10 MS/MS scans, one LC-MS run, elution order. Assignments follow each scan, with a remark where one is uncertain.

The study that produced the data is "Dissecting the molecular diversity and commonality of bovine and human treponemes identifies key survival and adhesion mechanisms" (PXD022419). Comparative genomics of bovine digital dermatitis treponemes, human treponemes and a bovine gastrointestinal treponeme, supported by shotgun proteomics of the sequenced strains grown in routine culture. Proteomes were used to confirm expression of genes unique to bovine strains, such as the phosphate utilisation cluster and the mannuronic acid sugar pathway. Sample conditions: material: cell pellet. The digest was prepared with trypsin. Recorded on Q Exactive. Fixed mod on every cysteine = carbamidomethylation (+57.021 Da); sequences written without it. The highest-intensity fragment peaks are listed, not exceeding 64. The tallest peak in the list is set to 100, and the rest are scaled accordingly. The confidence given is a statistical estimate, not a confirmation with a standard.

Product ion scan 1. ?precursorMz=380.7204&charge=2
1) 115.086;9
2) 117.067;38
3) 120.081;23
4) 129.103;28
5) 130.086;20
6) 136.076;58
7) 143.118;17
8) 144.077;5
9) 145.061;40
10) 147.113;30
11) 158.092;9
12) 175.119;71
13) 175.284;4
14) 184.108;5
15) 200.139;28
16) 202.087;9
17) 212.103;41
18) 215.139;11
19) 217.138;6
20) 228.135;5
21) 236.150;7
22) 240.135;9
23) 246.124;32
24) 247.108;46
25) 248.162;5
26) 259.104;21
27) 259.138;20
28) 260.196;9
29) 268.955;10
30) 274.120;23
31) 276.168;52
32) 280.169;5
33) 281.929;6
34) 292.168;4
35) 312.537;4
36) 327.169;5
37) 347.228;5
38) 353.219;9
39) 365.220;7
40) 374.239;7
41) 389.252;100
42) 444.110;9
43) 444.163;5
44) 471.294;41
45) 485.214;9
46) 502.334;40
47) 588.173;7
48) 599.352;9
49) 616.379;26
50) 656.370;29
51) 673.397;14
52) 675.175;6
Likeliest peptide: SGNILTR, high
Formula: C31H57N11O11
Monoisotopic mass: 759.4239 Da
Protein match: Protein-export membrane protein SecG (HMPREF9195_00132, A0AA87TG01)
Location: 49-55
Measured neutral mass: 759.426 Da
Residues whose order the peaks leave open: none
Fragment annotation:
a(2)	117.067
b(2)	145.061
y(1)-NH3	158.092
y(1)	175.119
internal NI-CO	200.139
internal LT	215.139
internal NI	228.135
b(3)	259.104
y(2)-NH3	259.138
y(2)	276.168
y(3)	389.252
y(4)	502.334
y(5)-NH3	599.352
y(5)	616.379
y(6)-NH3	656.370
y(6)	673.397

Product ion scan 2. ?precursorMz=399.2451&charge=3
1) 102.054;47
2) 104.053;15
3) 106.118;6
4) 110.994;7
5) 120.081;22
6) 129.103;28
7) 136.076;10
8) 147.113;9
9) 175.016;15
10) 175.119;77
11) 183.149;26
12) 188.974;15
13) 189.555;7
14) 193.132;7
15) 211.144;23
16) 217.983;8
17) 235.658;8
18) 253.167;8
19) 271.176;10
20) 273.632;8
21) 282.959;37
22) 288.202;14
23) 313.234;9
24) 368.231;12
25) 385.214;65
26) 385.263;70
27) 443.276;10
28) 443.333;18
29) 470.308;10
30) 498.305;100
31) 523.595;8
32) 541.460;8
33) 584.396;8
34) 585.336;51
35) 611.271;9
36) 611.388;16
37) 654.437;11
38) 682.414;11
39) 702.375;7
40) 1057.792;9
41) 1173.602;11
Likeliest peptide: IRDIIAEPIR, high
Formula: C53H94N16O15
Monoisotopic mass: 1194.7085 Da
Protein match: ABC transporter domain-containing protein (HMPREF9195_01698, A0AA87NQH4)
Location: 110-119
Measured neutral mass: 1194.713 Da
Residues whose order the peaks leave open: I1-D3
Fragment annotation:
immonium E	102.054
y(1)	175.119
internal PI-CO	183.149
y(3)^2+	193.132
internal PI	211.144
b(2)-NH3	253.167
y(2)-NH3	271.176
y(2)	288.202
y(3)-NH3	368.231
b(3)	385.214
y(3)	385.263
a(4)	470.308
b(4)	498.305
y(5)	585.336
b(5)	611.388
b(6)	682.414

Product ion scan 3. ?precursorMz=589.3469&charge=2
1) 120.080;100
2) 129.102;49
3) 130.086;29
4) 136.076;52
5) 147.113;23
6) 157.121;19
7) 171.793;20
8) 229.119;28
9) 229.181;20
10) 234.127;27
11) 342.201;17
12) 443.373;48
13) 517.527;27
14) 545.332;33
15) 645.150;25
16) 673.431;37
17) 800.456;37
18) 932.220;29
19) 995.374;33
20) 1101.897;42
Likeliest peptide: LDIYKELGVK, high
Formula: C55H92N12O16
Monoisotopic mass: 1176.6754 Da
Protein match: D-lactate dehydrogenase (HMPREF9195_01426, A0AA87NM46)
Location: 62-71
Measured neutral mass: 1176.679 Da
Residues whose order the peaks leave open: L1-D2, E6-V9
Fragment annotation:
y(1)-H2O	129.102
y(1)-NH3	130.086
immonium Y	136.076
y(1)	147.113
b(2)	229.119
b(3)	342.201
y(5)	545.332
y(6)	673.431

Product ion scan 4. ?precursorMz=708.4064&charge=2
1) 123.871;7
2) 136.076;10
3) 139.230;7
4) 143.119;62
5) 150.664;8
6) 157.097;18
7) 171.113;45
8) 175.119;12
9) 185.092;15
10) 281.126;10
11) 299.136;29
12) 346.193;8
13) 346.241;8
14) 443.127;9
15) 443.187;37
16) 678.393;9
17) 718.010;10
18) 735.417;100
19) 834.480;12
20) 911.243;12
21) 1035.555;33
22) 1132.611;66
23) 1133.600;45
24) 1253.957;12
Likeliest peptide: AVLPSNVGAGYVLR, high
Formula: C64H106N18O18
Monoisotopic mass: 1414.7932 Da
Protein match: Alanine--tRNA ligase (alaS, A0AA87NP49)
Location: 299-312
Measured neutral mass: 1414.798 Da
Residues whose order the peaks leave open: A1-V2, S5-N6, A9-L13
Fragment annotation:
immonium Y	136.076
a(2)	143.119
internal VG	157.097
b(2)	171.113
y(1)	175.119
internal PS	185.092
internal PSN-H2O	281.126
internal PSN	299.136
y(6)	678.393
y(7)	735.417
y(8)	834.480
y(10)	1035.555
y(11)	1132.611

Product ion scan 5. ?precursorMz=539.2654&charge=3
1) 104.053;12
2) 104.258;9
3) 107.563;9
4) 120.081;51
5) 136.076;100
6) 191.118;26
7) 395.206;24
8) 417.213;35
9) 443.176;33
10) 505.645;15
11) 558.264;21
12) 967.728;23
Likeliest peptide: TPFAIINADDYYGR, low
Measured neutral mass: 1614.774 Da
Fragment annotation:
immonium F	120.081
immonium Y	136.076
y(3)	395.206
b(4)	417.213
y(4)	558.264

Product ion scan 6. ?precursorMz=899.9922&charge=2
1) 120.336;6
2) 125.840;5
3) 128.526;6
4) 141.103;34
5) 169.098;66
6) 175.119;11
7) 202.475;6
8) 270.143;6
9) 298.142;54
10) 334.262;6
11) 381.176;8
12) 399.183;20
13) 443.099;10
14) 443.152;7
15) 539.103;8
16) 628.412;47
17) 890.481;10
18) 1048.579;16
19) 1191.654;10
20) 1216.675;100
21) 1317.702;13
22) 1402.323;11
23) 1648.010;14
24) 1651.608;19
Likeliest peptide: IAPAETPASAFDIGAIVR, fairly high
Formula: C81H131N21O25
Monoisotopic mass: 1797.9625 Da
Protein match: DUF2764 domain-containing protein (HMPREF9195_00222, A0AA87NRQ1)
Location: 90-107
Measured neutral mass: 1797.970 Da
Residues whose order the peaks leave open: I1-E5, P7-A8, S9-D12, I13-V17
Fragment annotation:
y(1)	175.119
internal TPA	270.143
internal PAE	298.142
y(6)	628.412
y(10)	1048.579
y(12)	1216.675
y(13)	1317.702

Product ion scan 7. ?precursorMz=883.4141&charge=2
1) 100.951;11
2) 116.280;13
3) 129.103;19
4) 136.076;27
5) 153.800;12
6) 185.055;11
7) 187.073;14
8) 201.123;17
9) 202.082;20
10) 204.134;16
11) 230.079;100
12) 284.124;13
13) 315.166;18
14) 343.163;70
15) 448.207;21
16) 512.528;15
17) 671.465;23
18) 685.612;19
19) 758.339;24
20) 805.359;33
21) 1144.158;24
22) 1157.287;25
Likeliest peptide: NDIYDQLVELDDEGK, fairly high
Formula: C75H116N18O31
Monoisotopic mass: 1764.8054 Da
Protein match: Solute-binding protein family 5 domain-containing protein (HMPREF9195_01701, A0AA87NNS8)
Location: 295-309
Measured neutral mass: 1764.814 Da
Residues whose order the peaks leave open: N1-D2, Y4-V8, E9-D11, D12-E13, G14-K15
Fragment annotation:
y(1)-H2O	129.103
immonium Y	136.076
internal EG	187.073
a(2)	202.082
y(2)	204.134
b(2)	230.079
a(3)	315.166
b(3)	343.163
y(4)	448.207
y(7)	805.359

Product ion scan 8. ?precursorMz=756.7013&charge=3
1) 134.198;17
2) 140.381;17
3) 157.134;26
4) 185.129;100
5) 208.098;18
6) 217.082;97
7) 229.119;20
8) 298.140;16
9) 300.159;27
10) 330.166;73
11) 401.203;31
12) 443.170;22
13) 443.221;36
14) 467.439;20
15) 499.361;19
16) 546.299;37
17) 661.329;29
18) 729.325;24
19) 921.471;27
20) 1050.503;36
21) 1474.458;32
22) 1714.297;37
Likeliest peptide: TDIAIALDCASSELFDEGGRK, fairly high
Formula: C95H154N26O36S
Monoisotopic mass: 2267.0740 Da
Protein match: Enolase (eno, A0AA87NK67)
Location: 234-254
Measured neutral mass: 2267.082 Da
Residues whose order the peaks leave open: T1-D2, I5-E13, L14-F15, E17-K21
Fragment annotation:
internal IA-CO	157.134
internal IA	185.129
b(2)	217.082
internal DI	229.119
b(3)	330.166
b(4)	401.203
y(5)	546.299
y(6)	661.329
y(8)	921.471

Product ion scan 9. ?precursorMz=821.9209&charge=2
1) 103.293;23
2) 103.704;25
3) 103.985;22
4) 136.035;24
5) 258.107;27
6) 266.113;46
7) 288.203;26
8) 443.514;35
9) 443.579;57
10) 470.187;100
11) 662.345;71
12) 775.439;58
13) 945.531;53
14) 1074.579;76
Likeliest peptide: (-17.03)-QTAADVEGILGSTELR, fairly high
Formula: C69H115N19O27
Monoisotopic mass: 1641.8210 Da
Protein match: ABC3 transporter permease C-terminal domain-containing protein (HMPREF9195_02080, A0AA87NKJ6)
Location: 294-309
Measured neutral mass: 1641.827 Da
Residues whose order the peaks leave open: Q1-D5, G8-L10, G11-E14, L15-R16
Fragment annotation:
internal AAD	258.107
b(3)-H2O	266.113
y(2)	288.203
b(5)	470.187
y(6)	662.345
y(9)	945.531
y(10)	1074.579

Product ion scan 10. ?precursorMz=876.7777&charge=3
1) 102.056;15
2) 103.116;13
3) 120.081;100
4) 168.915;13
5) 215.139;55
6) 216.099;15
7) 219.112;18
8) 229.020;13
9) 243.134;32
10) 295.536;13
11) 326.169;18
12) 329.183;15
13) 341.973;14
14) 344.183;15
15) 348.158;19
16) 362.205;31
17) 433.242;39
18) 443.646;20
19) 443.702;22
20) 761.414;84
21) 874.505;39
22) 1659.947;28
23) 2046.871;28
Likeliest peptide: ELTISSTCTVFAESEVISQLASGAK, fairly high
Formula: C112H186N28O42S
Monoisotopic mass: 2627.3000 Da
Protein match: ATPase BadF/BadG/BcrA/BcrD type domain-containing protein (HMPREF9195_01435, A0AA87TER3)
Location: 160-184
Measured neutral mass: 2627.311 Da
Residues whose order the peaks leave open: E1-L2, I4-V16, S18-L20, S22-K25
Fragment annotation:
a(1)	102.056
immonium F	120.081
a(2)	215.139
internal SQ	216.099
internal FA	219.112
b(2)	243.134
b(3)-H2O	326.169
y(7)-NH3^2+	329.183
b(3)	344.183
internal FAE	348.158
y(4)	362.205
y(5)	433.242
y(8)	761.414
y(9)	874.505